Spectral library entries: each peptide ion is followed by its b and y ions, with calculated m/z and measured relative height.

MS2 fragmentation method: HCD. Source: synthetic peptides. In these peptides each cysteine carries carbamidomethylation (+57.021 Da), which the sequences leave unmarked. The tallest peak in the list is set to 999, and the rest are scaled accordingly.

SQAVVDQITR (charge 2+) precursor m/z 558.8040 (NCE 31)
175.119 197 "y1"
216.098 938 "b2"
276.167 74 "y2"
287.135 694 "b3"
386.203 137 "b4"
389.251 38 "y3"
451.259 9 "y8^2"
485.272 15 "b5"
517.309 241 "y4"
600.299 10 "b6"
632.336 280 "y5"
728.357 1 "b7"
731.405 724 "y6"
830.473 487 "y7"
841.441 2 "b8"
901.510 999 "y8"

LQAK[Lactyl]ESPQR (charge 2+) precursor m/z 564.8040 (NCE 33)
175.119 80 "y1"
242.150 268 "b2"
303.178 8 "y2"
313.187 70 "b3"
400.230 110 "y3"
408.714 27 "y6^2"
444.233 24 "y7^2"
487.262 212 "y4"
508.262 15 "y8^2"
513.303 17 "b4"
616.305 312 "y5"
816.421 227 "y6"
887.458 999 "y7"
1015.517 39 "y8"

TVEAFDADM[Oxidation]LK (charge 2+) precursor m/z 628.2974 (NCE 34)
147.113 999 "y1"
201.123 708 "b2"
260.197 105 "y2"
330.166 893 "b3"
522.259 982 "y4"
593.296 650 "y5"
708.323 443 "y6"
734.336 134 "b7"

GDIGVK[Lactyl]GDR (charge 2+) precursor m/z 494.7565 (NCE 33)
173.056 999 "b2"
175.119 85 "y1"
286.140 609 "b3"
343.161 13 "b4"
442.230 6 "b5"
703.373 688 "y6"
816.457 318 "y7"

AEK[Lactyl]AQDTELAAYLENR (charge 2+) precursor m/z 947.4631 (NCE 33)
175.119 258 "y1"
201.087 134 "b2"
289.162 365 "y2"
401.203 988 "b3"
418.204 247 "y3"
472.240 258 "b4"
531.289 402 "y4"
600.299 73 "b5"
694.352 630 "y5"
715.326 47 "b6"
765.389 645 "y6"
836.426 693 "y7"
945.416 70 "b8"
949.510 578 "y8"
1078.553 414 "y9"
1179.600 751 "y10"
1294.627 999 "y11"
1422.686 787 "y12"
1476.722 73 "b13"
1493.723 802 "y13"

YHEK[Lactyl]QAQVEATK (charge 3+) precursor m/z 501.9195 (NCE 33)
147.113 313 "y1"
248.160 411 "y2"
274.158 32 "y5^2"
301.130 691 "b2"
315.648 302 "b4^2"
319.198 543 "y3"
338.187 15 "y6^2"
379.677 296 "b5^2"
415.196 179 "b6^2"
430.172 558 "b3"
448.240 696 "y4"
479.225 25 "b7^2"
547.309 999 "y5"
630.288 739 "b4"
675.367 422 "y6"
746.404 425 "y7"
758.347 559 "b5"
829.384 296 "b6"
874.463 22 "y8"
957.442 141 "b7"

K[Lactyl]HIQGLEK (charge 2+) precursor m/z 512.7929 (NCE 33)
147.113 668 "y1"
276.155 150 "y2"
318.677 28 "b5^2"
338.182 999 "b2"
389.239 43 "y3"
412.735 475 "y7^2"
446.261 215 "y4"
451.266 334 "b3"
574.320 220 "y5"
579.325 106 "b4"
636.346 266 "b5"
687.404 667 "y6"
749.430 258 "b6"
824.462 292 "y7"
878.473 201 "b7"

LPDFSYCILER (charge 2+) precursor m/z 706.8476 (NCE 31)
175.119 999 "y1"
211.144 186 "b2"
304.162 316 "y2"
326.171 354 "b3"
417.246 374 "y3"
470.731 54 "y7^2"
473.239 156 "b4"
530.330 72 "y4"
544.266 21 "y8^2"
650.306 559 "y10^2"
690.360 495 "y5"
853.424 517 "y6"
883.365 20 "b7"
940.456 909 "y7"
996.450 83 "b8"
1087.524 704 "y8"
1202.551 970 "y9"
1299.604 258 "y10"

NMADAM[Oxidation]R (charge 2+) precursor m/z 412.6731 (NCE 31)
175.119 124 "y1"
246.091 196 "b2"
254.613 4 "y4^2"
290.131 17 "y5^2"
317.128 55 "b3"
322.154 52 "y2"
355.652 12 "y6^2"
393.191 264 "y3"
432.155 8 "b4"
508.218 465 "y4"
579.255 999 "y5"
710.296 71 "y6"

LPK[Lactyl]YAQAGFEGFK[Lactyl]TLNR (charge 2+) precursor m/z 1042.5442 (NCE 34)
175.119 999 "y1"
211.144 435 "b2"
411.260 614 "b3"
1183.611 484 "y9"
1240.632 491 "y10"
1311.669 440 "y11"
1439.728 468 "y12"
1510.765 347 "y13"
1673.828 312 "y14"

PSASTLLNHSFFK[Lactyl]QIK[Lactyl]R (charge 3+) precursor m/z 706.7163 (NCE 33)
175.119 853 "y1"
185.092 245 "b2"
375.235 119 "y2"
781.428 999 "y11^2"
816.494 282 "y5"
963.562 246 "y6"
1011.044 201 "y16^2"
1110.631 176 "y7"
1197.663 396 "y8"
1334.722 153 "y9"
1448.765 184 "y10"